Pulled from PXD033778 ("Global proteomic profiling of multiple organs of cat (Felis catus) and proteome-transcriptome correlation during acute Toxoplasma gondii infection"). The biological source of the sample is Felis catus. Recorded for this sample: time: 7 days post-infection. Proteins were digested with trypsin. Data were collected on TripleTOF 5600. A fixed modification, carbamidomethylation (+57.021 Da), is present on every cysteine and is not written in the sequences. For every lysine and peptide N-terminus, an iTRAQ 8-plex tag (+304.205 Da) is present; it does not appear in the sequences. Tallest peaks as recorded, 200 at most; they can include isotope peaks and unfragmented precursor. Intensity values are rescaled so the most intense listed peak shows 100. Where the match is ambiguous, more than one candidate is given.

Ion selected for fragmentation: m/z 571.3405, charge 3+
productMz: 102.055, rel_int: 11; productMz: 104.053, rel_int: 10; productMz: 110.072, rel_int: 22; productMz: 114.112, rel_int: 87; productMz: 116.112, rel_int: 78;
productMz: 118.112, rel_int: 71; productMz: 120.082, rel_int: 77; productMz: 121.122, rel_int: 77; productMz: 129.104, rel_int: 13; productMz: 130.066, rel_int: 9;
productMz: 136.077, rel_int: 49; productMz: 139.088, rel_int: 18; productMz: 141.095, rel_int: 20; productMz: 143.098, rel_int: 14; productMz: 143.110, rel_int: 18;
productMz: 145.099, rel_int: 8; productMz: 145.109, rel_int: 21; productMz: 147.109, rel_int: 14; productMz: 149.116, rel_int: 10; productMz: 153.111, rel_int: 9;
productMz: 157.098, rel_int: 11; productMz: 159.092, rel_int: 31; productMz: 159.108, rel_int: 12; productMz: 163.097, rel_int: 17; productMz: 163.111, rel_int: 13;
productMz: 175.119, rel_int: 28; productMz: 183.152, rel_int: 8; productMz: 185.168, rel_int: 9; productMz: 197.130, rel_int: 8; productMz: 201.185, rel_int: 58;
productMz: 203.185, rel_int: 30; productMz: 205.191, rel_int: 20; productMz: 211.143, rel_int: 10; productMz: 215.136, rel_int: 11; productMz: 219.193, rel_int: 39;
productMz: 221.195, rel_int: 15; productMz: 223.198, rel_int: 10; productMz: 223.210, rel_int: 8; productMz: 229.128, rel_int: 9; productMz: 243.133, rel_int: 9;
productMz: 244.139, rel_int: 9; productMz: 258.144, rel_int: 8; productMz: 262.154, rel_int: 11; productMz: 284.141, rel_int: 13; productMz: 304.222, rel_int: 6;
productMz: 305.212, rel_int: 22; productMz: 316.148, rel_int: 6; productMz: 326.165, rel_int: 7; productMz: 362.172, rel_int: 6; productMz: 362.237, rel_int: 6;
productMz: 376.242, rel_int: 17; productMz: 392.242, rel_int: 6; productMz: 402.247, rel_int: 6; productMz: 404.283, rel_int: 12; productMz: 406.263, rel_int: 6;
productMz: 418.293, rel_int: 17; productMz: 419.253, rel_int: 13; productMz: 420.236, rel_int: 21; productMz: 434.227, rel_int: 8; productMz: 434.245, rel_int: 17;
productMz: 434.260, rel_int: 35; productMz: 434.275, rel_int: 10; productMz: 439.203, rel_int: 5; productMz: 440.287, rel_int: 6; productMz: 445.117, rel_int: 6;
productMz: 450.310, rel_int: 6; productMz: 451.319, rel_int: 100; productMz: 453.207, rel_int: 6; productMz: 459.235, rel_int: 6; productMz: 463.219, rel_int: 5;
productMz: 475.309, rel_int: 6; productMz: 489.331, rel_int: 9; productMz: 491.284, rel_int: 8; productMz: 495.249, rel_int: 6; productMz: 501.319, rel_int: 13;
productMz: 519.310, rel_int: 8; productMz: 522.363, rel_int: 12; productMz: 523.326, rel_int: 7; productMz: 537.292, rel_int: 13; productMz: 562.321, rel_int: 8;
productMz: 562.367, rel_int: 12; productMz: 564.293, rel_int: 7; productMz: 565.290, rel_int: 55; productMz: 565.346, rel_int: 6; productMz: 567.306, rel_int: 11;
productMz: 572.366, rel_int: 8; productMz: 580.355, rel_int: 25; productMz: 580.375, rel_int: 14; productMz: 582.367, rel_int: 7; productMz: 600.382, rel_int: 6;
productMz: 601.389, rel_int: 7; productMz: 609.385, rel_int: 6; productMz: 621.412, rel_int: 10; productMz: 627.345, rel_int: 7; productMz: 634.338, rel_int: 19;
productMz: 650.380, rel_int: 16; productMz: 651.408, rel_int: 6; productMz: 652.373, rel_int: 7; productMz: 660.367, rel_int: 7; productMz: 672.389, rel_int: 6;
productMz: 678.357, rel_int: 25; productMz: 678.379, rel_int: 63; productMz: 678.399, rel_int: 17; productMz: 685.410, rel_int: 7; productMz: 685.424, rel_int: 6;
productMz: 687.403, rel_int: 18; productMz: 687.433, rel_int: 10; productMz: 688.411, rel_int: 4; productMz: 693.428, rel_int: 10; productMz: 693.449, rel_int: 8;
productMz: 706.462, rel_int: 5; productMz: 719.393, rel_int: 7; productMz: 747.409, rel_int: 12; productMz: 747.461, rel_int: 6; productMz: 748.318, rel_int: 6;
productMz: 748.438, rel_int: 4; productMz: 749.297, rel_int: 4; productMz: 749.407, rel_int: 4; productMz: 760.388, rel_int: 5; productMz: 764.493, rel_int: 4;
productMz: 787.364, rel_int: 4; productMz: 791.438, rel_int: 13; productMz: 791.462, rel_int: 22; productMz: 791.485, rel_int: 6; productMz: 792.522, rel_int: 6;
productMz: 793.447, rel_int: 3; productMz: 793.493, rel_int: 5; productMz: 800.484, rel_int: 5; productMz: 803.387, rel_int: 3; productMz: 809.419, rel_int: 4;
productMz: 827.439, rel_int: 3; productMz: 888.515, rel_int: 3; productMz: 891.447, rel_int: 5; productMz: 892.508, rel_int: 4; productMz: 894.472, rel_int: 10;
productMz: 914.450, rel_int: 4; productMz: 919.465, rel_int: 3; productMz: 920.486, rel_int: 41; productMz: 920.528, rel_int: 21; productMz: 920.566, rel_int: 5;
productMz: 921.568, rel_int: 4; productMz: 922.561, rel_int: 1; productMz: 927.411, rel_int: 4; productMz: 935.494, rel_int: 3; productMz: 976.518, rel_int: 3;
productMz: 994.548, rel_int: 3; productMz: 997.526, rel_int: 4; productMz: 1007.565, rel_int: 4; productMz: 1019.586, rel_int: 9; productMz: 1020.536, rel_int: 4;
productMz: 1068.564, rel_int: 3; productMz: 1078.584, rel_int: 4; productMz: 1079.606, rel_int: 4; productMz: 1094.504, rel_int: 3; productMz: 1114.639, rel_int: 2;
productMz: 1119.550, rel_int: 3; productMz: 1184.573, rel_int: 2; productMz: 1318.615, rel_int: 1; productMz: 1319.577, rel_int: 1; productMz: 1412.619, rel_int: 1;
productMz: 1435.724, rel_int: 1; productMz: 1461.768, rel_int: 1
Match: EMLIEVIEK (very high, 99%)
Mods: only the fixed ones; Cleavages seen: 8 of 8; Taxon: Felis catus; Order taken from the database: none
Interpreted peaks:
451.319: y1
114.112: tag reporter
116.112: tag reporter
121.122: tag reporter
118.112: tag reporter
678.379: b3
565.290: b2
434.260: b1
580.355: y2
305.212: tag ion
791.462: b4
650.380: a3
537.292: a2
102.055: Imm-E
104.053: Imm-M
1019.586: b6
693.449: y3
660.367: b3-H2O
406.263: a1
565.346: prec-H2O^3
792.522: y4
1114.639: b7-H2O